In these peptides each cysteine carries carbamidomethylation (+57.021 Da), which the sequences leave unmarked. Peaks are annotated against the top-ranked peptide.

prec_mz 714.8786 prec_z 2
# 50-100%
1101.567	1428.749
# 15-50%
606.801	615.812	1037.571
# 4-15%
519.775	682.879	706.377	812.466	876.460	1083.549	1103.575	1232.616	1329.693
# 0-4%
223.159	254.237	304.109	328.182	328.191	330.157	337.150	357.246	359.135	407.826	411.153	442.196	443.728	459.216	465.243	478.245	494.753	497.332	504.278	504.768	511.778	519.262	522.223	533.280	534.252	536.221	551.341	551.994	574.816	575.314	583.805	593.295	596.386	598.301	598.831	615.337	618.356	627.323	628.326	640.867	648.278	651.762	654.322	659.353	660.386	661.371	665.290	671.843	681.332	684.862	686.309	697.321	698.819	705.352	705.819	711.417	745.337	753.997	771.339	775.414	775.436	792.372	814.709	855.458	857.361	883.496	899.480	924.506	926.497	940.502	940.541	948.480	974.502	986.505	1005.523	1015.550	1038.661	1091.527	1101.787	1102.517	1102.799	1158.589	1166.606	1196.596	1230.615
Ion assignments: 357.246 y3+, 660.386 y5+, 775.414 y6+, 876.460 y7+, 1101.567 y9+, 1230.615 y10+, 615.812 y10++, 1329.693 y11+, 328.182 b3+, 596.386 y5-CH4SO+, 711.417 y6-CH4SO+, 812.466 y7-CH4SO+, 986.505 y8-H2O+, 1037.571 y9-CH4SO+, 1083.549 y9-H2O+, 606.801 y10-H2O++, 682.879 precursor-CH4SO++, 1428.749 precursor+, 442.196 int(PQTD)
Likeliest peptide: VVEPQTDM(ox)RPIK (prob. 99%)
Modified residues: oxidation on M8; Theoretical neutral mass: 1427.7443 Da; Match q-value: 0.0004; Observed mass: 1427.743 Da; Order not shown by the fragments: P4-Q5, M8-R9, P10-K12

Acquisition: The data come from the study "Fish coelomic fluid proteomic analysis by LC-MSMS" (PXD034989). The protein sample was treated with trypsin for digestion. Source instrument: timsTOF Pro.